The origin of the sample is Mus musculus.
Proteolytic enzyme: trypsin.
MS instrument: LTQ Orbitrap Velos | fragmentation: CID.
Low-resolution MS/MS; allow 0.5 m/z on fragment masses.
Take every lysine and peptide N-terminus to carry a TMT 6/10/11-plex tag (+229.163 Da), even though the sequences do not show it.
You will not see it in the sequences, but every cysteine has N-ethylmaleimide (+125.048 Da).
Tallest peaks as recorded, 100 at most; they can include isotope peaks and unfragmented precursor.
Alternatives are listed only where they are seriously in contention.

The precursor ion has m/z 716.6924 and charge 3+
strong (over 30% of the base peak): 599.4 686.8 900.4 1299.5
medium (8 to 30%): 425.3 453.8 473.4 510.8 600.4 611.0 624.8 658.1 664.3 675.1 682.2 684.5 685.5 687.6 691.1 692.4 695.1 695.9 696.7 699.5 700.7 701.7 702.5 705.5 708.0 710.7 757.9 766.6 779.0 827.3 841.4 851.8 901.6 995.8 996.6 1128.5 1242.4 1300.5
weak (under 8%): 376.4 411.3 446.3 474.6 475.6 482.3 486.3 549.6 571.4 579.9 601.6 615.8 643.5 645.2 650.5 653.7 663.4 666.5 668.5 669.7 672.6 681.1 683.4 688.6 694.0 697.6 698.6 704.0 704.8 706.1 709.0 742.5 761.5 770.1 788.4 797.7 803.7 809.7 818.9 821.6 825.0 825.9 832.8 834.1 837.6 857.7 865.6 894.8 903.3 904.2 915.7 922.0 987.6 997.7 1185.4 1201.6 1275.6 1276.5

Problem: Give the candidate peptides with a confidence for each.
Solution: {"AQGLLHGGGCPCEGTLR": "confident, 99%"}

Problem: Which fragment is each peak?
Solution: b6++ (425.3), y4+ (446.3), b7++ (453.8), b8-H2O++ (473.4), b8++ (482.3), b3+ (486.3), b9++ (510.8), b4+ (599.4), b4+ M+1 (600.4), b10++ (624.8), y11++ (650.5), b11-H2O++ (664.3), y7+ (900.4), y7+ M+1 (901.6), b16++ (987.6), y8+ (1128.5), y9+ (1185.4), y10+ (1242.4), y11+ (1299.5), y11+ M+1 (1300.5)

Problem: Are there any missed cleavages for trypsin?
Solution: No, none.